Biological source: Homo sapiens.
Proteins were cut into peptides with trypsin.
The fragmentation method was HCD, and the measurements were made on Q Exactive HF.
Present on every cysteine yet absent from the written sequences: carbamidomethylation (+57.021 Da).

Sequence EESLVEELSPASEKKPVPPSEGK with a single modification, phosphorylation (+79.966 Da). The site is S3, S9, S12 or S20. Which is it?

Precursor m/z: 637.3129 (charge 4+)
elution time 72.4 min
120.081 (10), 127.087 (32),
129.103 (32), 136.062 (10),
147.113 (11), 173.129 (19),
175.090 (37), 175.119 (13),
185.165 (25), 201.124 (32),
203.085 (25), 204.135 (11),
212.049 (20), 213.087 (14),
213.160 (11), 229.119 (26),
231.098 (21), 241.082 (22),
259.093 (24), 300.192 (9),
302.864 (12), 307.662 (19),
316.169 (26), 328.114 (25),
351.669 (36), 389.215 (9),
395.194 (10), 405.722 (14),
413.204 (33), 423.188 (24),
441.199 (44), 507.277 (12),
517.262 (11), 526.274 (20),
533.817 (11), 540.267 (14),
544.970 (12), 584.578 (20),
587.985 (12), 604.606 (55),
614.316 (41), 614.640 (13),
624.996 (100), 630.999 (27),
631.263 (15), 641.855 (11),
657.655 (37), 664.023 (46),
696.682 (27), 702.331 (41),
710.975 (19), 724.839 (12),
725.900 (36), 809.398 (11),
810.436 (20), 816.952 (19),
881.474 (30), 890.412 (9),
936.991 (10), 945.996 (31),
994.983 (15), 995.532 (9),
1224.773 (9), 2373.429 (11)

The site turns out to be S9: EESLVEELS[Phospho]PASEKKPVPPSEGK. Putting the modification on S9 matches y12^2 at 641.855 and y14^2 at 725.900; putting it on S12 does not. The observation of y19^3 at 696.682, y15^2 at 809.398 and y18^2 at 994.983 is consistent with S9 and inconsistent with S3. The ions y6 at 614.316, y14^2 at 725.900 and y8 at 810.436 fit S9 and not S20.

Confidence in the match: very high, 99%
Fragment assignments: 129.103 y1-18 | 147.113 y1 | 204.135 y2 | 231.098 a2 | 241.082 b2-18 | 259.093 b2 | 300.192 int. SLV | 307.662 y6^2 | 328.114 b3-18 | 405.722 y8^2 | 441.199 b4-18 | 517.262 y5 | 533.817 y10^2 | 540.267 b5-18 | 614.316 y6 | 641.855 y12^2 | 696.682 y19^3 | 725.900 y14^2 | 809.398 y15^2 | 810.436 y8 | 816.952 y16-98^2 | 881.474 y17-98^2 | 945.996 y18-98^2 | 994.983 y18^2 | 995.532 y19-98^2